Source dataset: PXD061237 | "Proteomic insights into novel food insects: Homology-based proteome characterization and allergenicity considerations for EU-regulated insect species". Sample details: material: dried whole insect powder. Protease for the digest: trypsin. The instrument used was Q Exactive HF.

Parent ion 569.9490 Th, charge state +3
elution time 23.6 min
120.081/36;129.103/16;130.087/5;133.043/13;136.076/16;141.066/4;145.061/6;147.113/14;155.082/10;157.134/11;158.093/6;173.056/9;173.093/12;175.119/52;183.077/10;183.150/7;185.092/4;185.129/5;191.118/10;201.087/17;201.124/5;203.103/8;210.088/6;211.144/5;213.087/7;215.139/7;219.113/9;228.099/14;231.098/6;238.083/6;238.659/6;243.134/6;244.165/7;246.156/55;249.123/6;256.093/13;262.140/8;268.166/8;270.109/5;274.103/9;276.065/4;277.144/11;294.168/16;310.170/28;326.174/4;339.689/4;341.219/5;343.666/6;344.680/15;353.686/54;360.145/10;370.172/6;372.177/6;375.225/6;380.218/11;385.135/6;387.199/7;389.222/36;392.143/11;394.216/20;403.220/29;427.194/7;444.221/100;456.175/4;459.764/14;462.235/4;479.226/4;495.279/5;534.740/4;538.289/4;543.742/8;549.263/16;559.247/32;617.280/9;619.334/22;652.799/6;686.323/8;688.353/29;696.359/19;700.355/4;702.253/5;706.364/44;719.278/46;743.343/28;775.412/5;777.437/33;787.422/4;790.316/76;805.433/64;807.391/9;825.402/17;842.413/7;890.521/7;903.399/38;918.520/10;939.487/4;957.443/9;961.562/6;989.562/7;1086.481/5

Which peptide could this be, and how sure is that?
{"HRPLDSVLAC[Carbamidomethyl]DGPDR": "high"}

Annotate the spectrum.
444.221 y_4, 790.316 y_7, 805.433 b_7, 353.686 b_6++, 175.119 y_1, 719.278 y_6, 706.364 b_6, 903.399 y_8, 777.437 a_7, 559.247 y_5, 688.353 b_6-H2O, 403.220 b_7++, 310.170 b_5++, 619.334 b_5, 394.216 b_7-H2O++, 294.168 b_2, 344.680 b_6-H2O++, 459.764 b_8++, 133.043 Imm-C(cam), 277.144 b_2-NH3, 157.134 int LA-CO, 155.082 int GP, 360.145 y_6++, 918.520 b_8, 173.056 int DG, 427.194 y_4-NH3, 989.562 b_9, 213.087 int PD, 890.521 a_8, 183.150 int PL-CO, 387.199 y_3, 145.061 int DG-CO, 961.562 a_9, 385.135 int DGPD, 158.093 y_1-NH3, 370.172 y_3-NH3, 270.109 int DGP, 495.279 b_9++, 702.253 y_6-NH3, 211.144 int PL, 185.129 int LA, 185.092 int PD-CO, 787.422 b_7-H2O, 276.065 int C[Carbamidomethyl]D, 326.174 int PLD

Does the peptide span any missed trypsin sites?
No missed sites.